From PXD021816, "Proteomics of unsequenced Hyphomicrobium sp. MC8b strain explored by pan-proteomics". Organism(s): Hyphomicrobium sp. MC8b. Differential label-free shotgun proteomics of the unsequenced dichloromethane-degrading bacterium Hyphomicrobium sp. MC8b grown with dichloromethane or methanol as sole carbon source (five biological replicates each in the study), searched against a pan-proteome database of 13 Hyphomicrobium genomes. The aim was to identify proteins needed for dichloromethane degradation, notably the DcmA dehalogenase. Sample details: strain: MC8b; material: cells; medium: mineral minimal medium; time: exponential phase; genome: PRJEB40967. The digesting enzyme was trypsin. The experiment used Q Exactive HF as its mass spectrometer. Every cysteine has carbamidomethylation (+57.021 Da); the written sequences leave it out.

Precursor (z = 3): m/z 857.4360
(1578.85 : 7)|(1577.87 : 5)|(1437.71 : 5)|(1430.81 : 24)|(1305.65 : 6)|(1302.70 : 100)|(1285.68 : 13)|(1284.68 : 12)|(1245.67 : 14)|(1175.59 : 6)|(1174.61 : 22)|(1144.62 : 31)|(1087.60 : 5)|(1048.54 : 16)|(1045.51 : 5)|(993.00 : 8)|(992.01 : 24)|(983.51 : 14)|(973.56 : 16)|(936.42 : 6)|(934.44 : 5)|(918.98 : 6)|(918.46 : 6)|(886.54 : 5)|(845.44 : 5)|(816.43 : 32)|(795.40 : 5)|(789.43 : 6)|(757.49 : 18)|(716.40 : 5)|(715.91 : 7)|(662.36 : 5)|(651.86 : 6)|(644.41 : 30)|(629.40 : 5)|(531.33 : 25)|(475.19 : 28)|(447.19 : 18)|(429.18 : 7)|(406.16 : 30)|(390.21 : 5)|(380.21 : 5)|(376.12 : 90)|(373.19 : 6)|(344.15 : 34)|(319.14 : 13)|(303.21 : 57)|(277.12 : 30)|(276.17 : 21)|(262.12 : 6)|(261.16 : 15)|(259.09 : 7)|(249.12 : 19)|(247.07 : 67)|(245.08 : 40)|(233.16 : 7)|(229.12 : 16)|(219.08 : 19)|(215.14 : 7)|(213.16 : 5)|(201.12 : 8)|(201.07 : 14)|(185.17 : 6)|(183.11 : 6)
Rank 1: MDEVIFEEFKGTGNSEIILDRK
Probability correct: 0.99
Modified residues: none
Molecular formula: C113H180N28O38S
Monoisotopic mass: 2569.2734 Da
Precursor error: +5.0 ppm
Bonds covered: 17 of 21
Order not fixed by the main ion series: M1-D2, L19-D20, R21-K22
Peak assignments:
185.17 → int. VI-CO
201.12 → int. EV-CO
213.16 → int. VI
219.08 → a2
229.12 → int. EV
233.16 → int. IF-CO
245.08 → int. DE
247.07 → b2
249.12 → int. FE-CO
259.09 → int. EE
261.16 → int. IF
276.17 → int. FK
277.12 → int. FE
303.21 → y2
344.15 → int. DEV
376.12 → b3
406.16 → int. FEE
447.19 → a4
475.19 → b4
531.33 → y4
644.41 → y5
651.86 → y12^2
715.91 → y13^2
757.49 → y6
789.43 → y14^2
845.44 → y15-NH3^2
886.54 → y7
918.46 → y16^2
973.56 → y8
983.51 → y17-NH3^2
992.01 → y17^2
1048.54 → y18^2
1087.60 → y9
1144.62 → y10
1245.67 → y11
1284.68 → y12-H2O
1285.68 → y12-NH3
1302.70 → y12
1430.81 → y13
1577.87 → y14